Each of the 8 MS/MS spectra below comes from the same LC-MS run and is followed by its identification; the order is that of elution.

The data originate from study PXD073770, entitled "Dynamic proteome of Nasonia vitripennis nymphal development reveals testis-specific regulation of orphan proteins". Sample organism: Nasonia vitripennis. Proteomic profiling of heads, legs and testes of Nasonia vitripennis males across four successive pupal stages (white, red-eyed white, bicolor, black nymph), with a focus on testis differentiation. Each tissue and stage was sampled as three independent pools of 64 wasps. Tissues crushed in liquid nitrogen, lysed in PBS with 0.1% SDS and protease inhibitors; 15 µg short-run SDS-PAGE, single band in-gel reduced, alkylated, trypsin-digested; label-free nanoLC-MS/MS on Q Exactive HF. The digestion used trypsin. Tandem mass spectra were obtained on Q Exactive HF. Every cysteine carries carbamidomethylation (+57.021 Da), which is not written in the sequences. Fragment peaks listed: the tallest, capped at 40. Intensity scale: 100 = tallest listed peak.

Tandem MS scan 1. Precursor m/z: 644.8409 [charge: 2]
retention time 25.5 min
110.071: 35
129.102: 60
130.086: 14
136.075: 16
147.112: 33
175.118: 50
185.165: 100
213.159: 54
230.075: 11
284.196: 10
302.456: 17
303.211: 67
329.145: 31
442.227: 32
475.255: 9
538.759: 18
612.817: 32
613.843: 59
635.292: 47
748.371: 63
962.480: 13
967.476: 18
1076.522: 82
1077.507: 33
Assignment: IVNDVICGDKR (0.99)
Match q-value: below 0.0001 | Protein: Uncharacterized protein (100120669, A0A7M7G5U1) | Protein's organism: Nasonia vitripennis | Observed mass: 1287.667 Da
What each peak is: 185.165 a(2) | 1076.522 y(9) | 303.211 y(2) | 748.371 y(6) | 213.159 b(2) | 175.118 y(1) | 635.292 y(5) | 442.227 b(4) | 329.145 internal-VND | 538.759 y(9)^2 | 962.480 y(8) | 230.075 internal-ND | 475.255 y(4)

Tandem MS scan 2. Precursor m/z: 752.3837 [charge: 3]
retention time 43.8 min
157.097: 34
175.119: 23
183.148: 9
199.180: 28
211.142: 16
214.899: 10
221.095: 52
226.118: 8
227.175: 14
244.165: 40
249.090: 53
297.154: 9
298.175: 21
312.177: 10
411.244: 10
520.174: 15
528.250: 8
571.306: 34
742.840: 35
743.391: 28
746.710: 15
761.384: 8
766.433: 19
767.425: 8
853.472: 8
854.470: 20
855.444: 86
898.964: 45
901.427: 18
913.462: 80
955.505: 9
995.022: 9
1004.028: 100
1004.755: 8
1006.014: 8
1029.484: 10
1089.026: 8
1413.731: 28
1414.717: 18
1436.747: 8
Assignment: M[+15.9949]TPLSPQAPFKQPSSAPETPK (0.90)
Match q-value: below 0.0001 | Protein: Endoplasmic reticulum junction formation protein lunapark (100123913, A0A7M7H5I9) | Protein's organism: Nasonia vitripennis | Observed mass: 2254.129 Da
What each peak is: 1004.028 y(19)^2 | 855.444 y(16)^2 | 913.462 y(9) | 249.090 b(2) | 221.095 a(2) | 898.964 y(17)^2 | 244.165 y(2) | 571.306 y(5) | 1413.731 y(13) | 298.175 internal-PLS | 211.142 internal-PL | 746.710 parent-NH3^3 | 955.505 y(18)^2 | 183.148 internal-PL-CO | 995.022 y(19)-H2O^2 | 297.154 internal-PQA | 226.118 internal-PQ | 528.250 b(5)-H2O

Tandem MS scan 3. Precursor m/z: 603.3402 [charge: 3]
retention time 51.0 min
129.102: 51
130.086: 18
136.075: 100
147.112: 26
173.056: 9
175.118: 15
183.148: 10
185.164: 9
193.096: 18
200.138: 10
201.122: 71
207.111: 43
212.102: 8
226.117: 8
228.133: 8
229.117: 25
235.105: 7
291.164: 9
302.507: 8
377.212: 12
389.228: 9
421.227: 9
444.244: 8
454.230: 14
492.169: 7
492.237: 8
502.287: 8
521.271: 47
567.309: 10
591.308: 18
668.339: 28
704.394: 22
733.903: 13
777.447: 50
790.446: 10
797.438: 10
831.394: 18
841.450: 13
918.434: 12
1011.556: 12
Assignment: DILNKVNPHPLIYSGK (0.99)
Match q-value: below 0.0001 | Protein: Xaa-Pro aminopeptidase ApepP (100115136, A0A7M7G1Z4) | Protein's organism: Nasonia vitripennis | Observed mass: 1806.999 Da
What each peak is: 136.075 immonium Y | 201.122 a(2) | 129.102 y(1)-H2O | 777.447 y(7) | 147.112 y(1) | 229.117 b(2) | 130.086 y(1)-NH3 | 454.230 y(4) | 733.903 y(13)^2 | 1011.556 y(9) | 790.446 y(14)^2 | 797.438 b(7) | 567.309 y(5) | 200.138 internal-LN-CO | 389.228 y(7)^2 | 291.164 y(3) | 228.133 internal-LN | 212.102 internal-NP

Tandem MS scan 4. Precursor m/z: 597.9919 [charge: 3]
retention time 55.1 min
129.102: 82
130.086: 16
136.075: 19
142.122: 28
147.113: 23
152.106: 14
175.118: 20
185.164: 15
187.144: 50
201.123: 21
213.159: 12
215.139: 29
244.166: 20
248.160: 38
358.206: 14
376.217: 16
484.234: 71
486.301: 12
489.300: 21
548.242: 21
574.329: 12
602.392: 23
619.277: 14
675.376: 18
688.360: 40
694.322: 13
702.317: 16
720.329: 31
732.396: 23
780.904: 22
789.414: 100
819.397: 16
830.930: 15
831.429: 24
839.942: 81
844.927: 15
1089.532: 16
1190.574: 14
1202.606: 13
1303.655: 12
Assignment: LTNNSFRDEILLQTK (0.99)
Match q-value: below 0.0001 | Observed mass: 1790.954 Da
What each peak is: 789.414 y(13)^2 | 129.102 y(1)-H2O | 839.942 y(14)^2 | 187.144 a(2) | 248.160 y(2) | 215.139 b(2) | 831.429 y(14)-NH3^2 | 732.396 y(12)^2 | 602.392 y(5) | 147.113 y(1) | 780.904 y(13)-NH3^2 | 489.300 y(4) | 548.242 internal-FRDE | 675.376 y(11)^2 | 130.086 y(1)-NH3 | 376.217 y(3) | 830.930 y(14)-H2O^2 | 1190.574 b(10) | 358.206 y(3)-H2O | 1303.655 b(11)

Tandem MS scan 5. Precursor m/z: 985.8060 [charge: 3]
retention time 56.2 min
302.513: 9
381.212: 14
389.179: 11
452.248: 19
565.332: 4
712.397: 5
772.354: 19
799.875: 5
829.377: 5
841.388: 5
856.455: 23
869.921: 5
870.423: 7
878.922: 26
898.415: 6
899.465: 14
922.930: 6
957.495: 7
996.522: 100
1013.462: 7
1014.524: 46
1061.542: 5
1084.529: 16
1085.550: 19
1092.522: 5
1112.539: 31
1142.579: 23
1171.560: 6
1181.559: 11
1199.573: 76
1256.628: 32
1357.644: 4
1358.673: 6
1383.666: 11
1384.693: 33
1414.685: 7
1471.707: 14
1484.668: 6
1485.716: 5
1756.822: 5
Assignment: VSDGEQRPGSVSPSTGGTGGGAGTGSFIASFK (0.99)
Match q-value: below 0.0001 | Protein: Tubulin polymerization-promoting protein homolog (A0A7M7G5M3) | Protein's organism: Nasonia vitripennis | Observed mass: 2954.396 Da
What each peak is: 996.522 y(10)-H2O | 1199.573 b(12) | 1014.524 y(10) | 1256.628 y(14) | 1112.539 b(11) | 878.922 b(19)^2 | 1142.579 y(12) | 856.455 y(8) | 452.248 y(4) | 772.354 b(7) | 1085.550 y(11) | 1084.529 a(11) | 1471.707 y(17) | 381.212 y(3) | 1181.559 b(12)-H2O | 1383.666 b(14) | 870.423 y(20)-NH3^2 | 957.495 y(9) | 1013.462 b(10) | 1414.685 y(16) | 1171.560 a(12) | 898.415 b(20)-H2O^2 | 1484.668 b(15) | 712.397 y(6) | 1756.822 b(19) | 1092.522 y(25)^2 | 841.388 b(18)-H2O^2 | 869.921 y(20)-H2O^2 | 799.875 b(17)^2 | 565.332 y(5)

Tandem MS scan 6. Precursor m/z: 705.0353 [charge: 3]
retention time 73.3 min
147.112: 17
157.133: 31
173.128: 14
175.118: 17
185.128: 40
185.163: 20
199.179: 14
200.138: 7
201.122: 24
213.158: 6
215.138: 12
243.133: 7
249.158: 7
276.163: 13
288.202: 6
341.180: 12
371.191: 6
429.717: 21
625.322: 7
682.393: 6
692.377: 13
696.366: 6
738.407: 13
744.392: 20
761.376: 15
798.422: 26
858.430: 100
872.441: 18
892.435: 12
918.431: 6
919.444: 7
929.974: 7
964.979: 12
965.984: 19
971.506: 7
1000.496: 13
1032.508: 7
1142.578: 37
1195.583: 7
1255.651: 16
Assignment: LAADFPDKLGNLPNELETR (0.99)
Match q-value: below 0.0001 | Observed mass: 2112.084 Da
What each peak is: 858.430 b(8) | 185.128 b(2) | 1142.578 b(11) | 157.133 a(2) | 798.422 y(14)^2 | 429.717 b(8)^2 | 175.118 y(1) | 1255.651 b(12) | 761.376 y(6) | 1000.496 y(18)^2 | 276.163 y(2) | 692.377 y(12)^2 | 964.979 y(17)^2 | 215.138 internal-EL-CO | 341.180 internal-PDK | 243.133 internal-EL | 971.506 b(9) | 625.322 internal-PDKLGN | 371.191 b(4)

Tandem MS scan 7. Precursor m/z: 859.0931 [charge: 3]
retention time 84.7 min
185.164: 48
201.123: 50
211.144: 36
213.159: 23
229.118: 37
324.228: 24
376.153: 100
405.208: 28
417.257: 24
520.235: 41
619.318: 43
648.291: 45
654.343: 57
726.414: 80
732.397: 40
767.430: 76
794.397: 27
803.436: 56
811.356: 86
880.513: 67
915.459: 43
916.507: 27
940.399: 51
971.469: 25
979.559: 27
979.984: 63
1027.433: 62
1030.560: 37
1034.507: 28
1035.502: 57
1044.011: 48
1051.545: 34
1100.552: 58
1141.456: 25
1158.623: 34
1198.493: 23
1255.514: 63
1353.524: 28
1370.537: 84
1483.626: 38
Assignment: DLM[+15.9949]LQELENEWQNLALSDKNR (0.90)
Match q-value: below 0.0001 | Observed mass: 2574.257 Da
What each peak is: 376.153 b(3) | 979.984 y(16)^2 | 1100.552 y(18)^2 | 1035.502 y(17)-NH3^2 | 803.436 y(7) | 201.123 a(2) | 1044.011 y(17)^2 | 619.318 y(5) | 915.459 y(15)^2 | 732.397 y(6) | 1030.560 y(9) | 229.118 b(2) | 1158.623 y(10) | 794.397 y(13)^2 | 971.469 y(16)-NH3^2 | 417.257 y(3)

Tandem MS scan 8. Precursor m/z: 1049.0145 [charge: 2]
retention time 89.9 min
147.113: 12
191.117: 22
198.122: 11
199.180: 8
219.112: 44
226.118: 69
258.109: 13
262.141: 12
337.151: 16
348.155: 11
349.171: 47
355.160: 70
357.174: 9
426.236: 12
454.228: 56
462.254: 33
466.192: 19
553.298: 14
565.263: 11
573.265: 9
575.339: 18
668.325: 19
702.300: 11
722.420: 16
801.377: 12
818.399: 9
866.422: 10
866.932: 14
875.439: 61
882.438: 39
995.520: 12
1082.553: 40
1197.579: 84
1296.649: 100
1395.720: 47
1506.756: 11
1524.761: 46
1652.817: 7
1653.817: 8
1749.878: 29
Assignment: FAEPQEVVDSICFLLSDK (0.99)
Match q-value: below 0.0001 | Protein: L-xylulose reductase (107980466, A0A7M7M1Y7) | Protein's organism: Nasonia vitripennis | Observed mass: 2096.014 Da
What each peak is: 1296.649 y(11) | 1197.579 y(10) | 355.160 internal-EPQ | 226.118 internal-PQ | 875.439 y(15)^2 | 454.228 internal-PQEV | 1395.720 y(12) | 349.171 y(3) | 1524.761 y(13) | 219.112 b(2) | 1082.553 y(9) | 882.438 y(7) | 462.254 y(4) | 1749.878 y(15) | 191.117 a(2) | 668.325 internal-PQEVVD | 575.339 y(5) | 337.151 internal-EPQ-H2O | 866.932 y(15)-NH3^2 | 553.298 internal-PQEVV | 258.109 internal-QE | 147.113 y(1) | 801.377 b(7) | 995.520 y(8) | 262.141 y(2) | 198.122 internal-PQ-CO | 1506.756 y(13)-H2O | 348.155 b(3) | 818.399 y(14)-NH3^2 | 573.265 b(5) | 357.174 internal-QEV | 1653.817 y(14)+i | 1652.817 y(14)